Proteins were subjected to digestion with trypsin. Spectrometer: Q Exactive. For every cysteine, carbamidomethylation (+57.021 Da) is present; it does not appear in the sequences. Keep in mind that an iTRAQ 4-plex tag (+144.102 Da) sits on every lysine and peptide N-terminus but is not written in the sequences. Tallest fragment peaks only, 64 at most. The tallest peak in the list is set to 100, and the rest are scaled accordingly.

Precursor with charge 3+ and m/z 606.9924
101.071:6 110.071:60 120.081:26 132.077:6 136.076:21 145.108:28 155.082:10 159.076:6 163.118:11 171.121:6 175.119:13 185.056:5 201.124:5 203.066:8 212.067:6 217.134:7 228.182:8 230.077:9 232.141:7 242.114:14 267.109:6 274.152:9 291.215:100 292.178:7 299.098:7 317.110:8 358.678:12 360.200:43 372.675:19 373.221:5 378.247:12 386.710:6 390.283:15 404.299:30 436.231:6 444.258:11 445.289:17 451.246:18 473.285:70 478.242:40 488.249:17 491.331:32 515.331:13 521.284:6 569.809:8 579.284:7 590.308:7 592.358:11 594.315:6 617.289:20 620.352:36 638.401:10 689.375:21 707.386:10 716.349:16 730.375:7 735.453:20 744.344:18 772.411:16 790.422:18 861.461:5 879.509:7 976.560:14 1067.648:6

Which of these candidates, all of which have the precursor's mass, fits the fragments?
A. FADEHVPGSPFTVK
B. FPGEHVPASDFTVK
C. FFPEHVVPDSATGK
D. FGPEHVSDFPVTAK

A fits best.

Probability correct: 0.99
Explained peaks: 110.071 (immonium H); 120.081 (immonium F); 145.108 (tag ion); 242.114 (internal PGS); 291.215 (y1); 292.178 (b1); 372.675 (b5++); 390.283 (y2); 478.242 (b3); 491.331 (y3); 638.401 (y4); 716.349 (a5); 735.453 (y5); 744.344 (b5); 879.509 (y7); 976.560 (y8)